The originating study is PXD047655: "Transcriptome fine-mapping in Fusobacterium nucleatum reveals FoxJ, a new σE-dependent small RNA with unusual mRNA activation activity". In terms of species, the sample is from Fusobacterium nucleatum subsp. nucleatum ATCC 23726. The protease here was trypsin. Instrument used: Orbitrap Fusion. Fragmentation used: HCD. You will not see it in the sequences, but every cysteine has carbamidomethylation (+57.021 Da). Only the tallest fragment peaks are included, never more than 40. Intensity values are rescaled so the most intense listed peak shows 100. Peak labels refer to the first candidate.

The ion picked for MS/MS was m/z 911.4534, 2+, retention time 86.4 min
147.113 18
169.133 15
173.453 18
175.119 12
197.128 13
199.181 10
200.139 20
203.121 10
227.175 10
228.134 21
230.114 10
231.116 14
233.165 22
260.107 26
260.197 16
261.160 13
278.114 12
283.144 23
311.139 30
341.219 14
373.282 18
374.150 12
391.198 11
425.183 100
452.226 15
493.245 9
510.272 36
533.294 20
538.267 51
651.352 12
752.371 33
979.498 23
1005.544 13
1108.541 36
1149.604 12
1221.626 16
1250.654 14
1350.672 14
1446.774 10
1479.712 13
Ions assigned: 175.12 [y1 +R], 452.23 [y3 +YN], 752.37 [y6 +SNV], 979.50 [y8 +NI], 1108.54 [y9 +E], 1221.63 [y10 +I], 1350.67 [y11 +E], 1479.71 [y12 +E], 197.13 [b2-H2O]
Assignment: ITQEEIENISNVYNR (high)
PTMs: none | Mass error: +1.0 ppm | Explained intensity: 22% | Backbone bonds with an ion: 8 of 14 | Protein match: Heat-inducible transcription repressor HrcA (hrcA, Q8RH08) | Protein positions: 96-110 | Measured neutral mass: 1820.892 Da | Order taken from the database: I1-Q3, N8-I9, S10-V12, Y13-N14